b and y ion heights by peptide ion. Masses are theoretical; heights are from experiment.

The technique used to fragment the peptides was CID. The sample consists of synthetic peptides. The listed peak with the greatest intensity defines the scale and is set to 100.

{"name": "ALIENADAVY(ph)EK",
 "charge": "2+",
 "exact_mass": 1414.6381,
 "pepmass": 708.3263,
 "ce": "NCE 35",
 "peakList": {"276.155": [4, "y2"], "298.213": [9, "b3"], "427.255": [11, "b4"], "519.185": [100, "y3"], "541.298": [8, "b5"], "559.724": [4, "y9^2"], "612.335": [14, "b6"], "616.266": [89, "y10^2"], "618.253": [18, "y4"], "672.808": [5, "y11^2"], "689.291": [23, "y5"], "727.362": [7, "b7"], "798.399": [7, "b8"], "804.318": [46, "y6"], "875.355": [30, "y7"], "897.468": [44, "b9"], "989.398": [53, "y8"], "1118.440": [35, "y9"], "1140.497": [9, "b10"], "1231.524": [13, "y10"], "1269.540": [7, "b11"]}}

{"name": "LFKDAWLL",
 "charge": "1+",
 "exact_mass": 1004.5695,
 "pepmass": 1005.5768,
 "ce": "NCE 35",
 "peakList": {"504.282": [5, "b4"], "575.319": [11, "b5"], "617.329": [2, "y5"], "745.424": [9, "y6"], "761.398": [53, "b6"], "874.482": [100, "b7"], "892.493": [4, "y7"]}}

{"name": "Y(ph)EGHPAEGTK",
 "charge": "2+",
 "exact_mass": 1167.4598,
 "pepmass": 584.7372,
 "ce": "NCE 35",
 "peakList": {"248.160": [2, "y2"], "305.182": [10, "y3"], "370.190": [5, "y7^2"], "373.080": [6, "b2"], "398.701": [20, "y8^2"], "432.650": [1, "b7^2"], "434.225": [6, "y4"], "461.161": [2, "b8^2"], "463.222": [8, "y9^2"], "505.262": [8, "y5"], "511.684": [4, "b9^2"], "567.160": [100, "b4"], "602.314": [83, "y6"], "735.250": [1, "b6"], "739.373": [3, "y7"], "796.395": [20, "y8"], "864.292": [9, "b7"], "921.314": [2, "b8"], "1022.362": [2, "b9"]}}

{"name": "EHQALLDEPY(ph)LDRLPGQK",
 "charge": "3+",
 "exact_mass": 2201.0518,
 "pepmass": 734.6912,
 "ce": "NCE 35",
 "peakList": {"267.109": [5, "b2"], "275.171": [2, "y2"], "332.193": [2, "y3"], "349.719": [9, "y6^2"], "395.167": [5, "b3"], "407.233": [2, "y7^2"], "429.246": [15, "y4"], "463.775": [2, "y8^2"], "466.204": [4, "b4"], "517.251": [2, "b9^2"], "542.330": [6, "y5"], "579.289": [8, "b5"], "585.289": [4, "y9^2"], "633.816": [44, "y10^2"], "638.766": [3, "b10^2"], "692.373": [12, "b6"], "695.308": [8, "b11^2"], "698.431": [36, "y6"], "752.821": [1, "b12^2"], "755.851": [58, "y12^2"], "807.400": [7, "b7"], "812.393": [100, "y13^2"], "813.458": [13, "y7"], "868.935": [56, "y14^2"], "887.414": [7, "b14^2"], "904.453": [73, "y15^2"], "926.542": [4, "y8"], "935.940": [2, "b15^2"], "936.442": [5, "b8"], "964.451": [3, "b16^2"], "968.482": [27, "y16^2"], "1028.480": [7, "b17^2"], "1033.495": [2, "b9"], "1037.012": [3, "y17^2"], "1266.624": [2, "y10"]}}

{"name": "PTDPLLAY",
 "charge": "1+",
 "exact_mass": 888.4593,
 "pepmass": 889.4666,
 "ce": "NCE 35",
 "peakList": {"314.135": [10, "b3"], "411.187": [2, "b4"], "524.271": [10, "b5"], "576.339": [22, "y5"], "637.356": [56, "b6"], "691.366": [3, "y6"], "708.393": [100, "b7"]}}

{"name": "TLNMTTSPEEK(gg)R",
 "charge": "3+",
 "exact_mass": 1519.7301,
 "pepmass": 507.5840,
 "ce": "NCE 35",
 "peakList": {"215.139": [7, "b2"], "329.182": [1, "b3"], "386.701": [9, "y5^2"], "417.257": [2, "y2"], "430.217": [4, "y6^2"], "460.222": [1, "b4"], "480.741": [3, "y7^2"], "531.265": [6, "y8^2"], "546.299": [1, "y3"], "596.785": [6, "y9^2"], "653.806": [100, "y10^2"], "710.348": [2, "y11^2"], "772.395": [3, "y5"], "859.427": [1, "y6"]}}

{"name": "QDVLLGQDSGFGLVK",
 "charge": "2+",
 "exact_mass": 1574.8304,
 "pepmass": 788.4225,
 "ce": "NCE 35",
 "peakList": {"244.093": [3, "b2"], "246.181": [1, "y2"], "343.161": [10, "b3"], "359.265": [1, "y3"], "411.721": [5, "y8^2"], "416.287": [5, "y4"], "456.245": [8, "b4"], "560.803": [3, "y11^2"], "563.355": [3, "y5"], "569.329": [12, "b5"], "617.346": [6, "y12^2"], "620.377": [6, "y6"], "626.351": [3, "b6"], "666.880": [4, "y13^2"], "707.409": [10, "y7"], "754.409": [5, "b7"], "822.436": [19, "y8"], "869.436": [4, "b8"], "950.494": [10, "y9"], "956.468": [2, "b9"], "1007.516": [100, "y10"], "1013.490": [2, "b10"], "1120.600": [34, "y11"], "1160.558": [4, "b11"], "1217.580": [1, "b12"], "1233.684": [18, "y12"], "1330.664": [4, "b13"], "1332.752": [4, "y13"], "1429.732": [7, "b14"]}}

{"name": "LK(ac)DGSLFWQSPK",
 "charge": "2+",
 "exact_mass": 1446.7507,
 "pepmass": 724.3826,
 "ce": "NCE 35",
 "peakList": {"244.166": [4, "y2"], "284.197": [18, "b2"], "331.198": [13, "y3"], "399.224": [10, "b3"], "456.245": [2, "b4"], "459.256": [8, "y4"], "525.274": [3, "y9^2"], "543.277": [3, "b5"], "645.336": [28, "y5"], "656.361": [7, "b6"], "667.841": [15, "y11^2"], "792.404": [31, "y6"], "803.430": [8, "b7"], "905.488": [16, "y7"], "989.509": [6, "b8"], "992.520": [8, "y8"], "1049.542": [26, "y9"], "1117.568": [12, "b9"], "1164.568": [100, "y10"], "1204.600": [6, "b10"]}}

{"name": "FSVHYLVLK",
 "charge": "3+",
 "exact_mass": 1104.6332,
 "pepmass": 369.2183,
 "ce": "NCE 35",
 "peakList": {"147.113": [2, "y1"], "235.108": [7, "b2"], "236.121": [4, "b4^2"], "260.197": [2, "y2"], "318.210": [7, "y5^2"], "359.265": [5, "y3"], "386.739": [17, "y6^2"], "436.274": [57, "y7^2"], "471.235": [7, "b4"], "472.349": [5, "y4"], "479.790": [100, "y8^2"], "635.413": [6, "y5"], "772.472": [1, "y6"]}}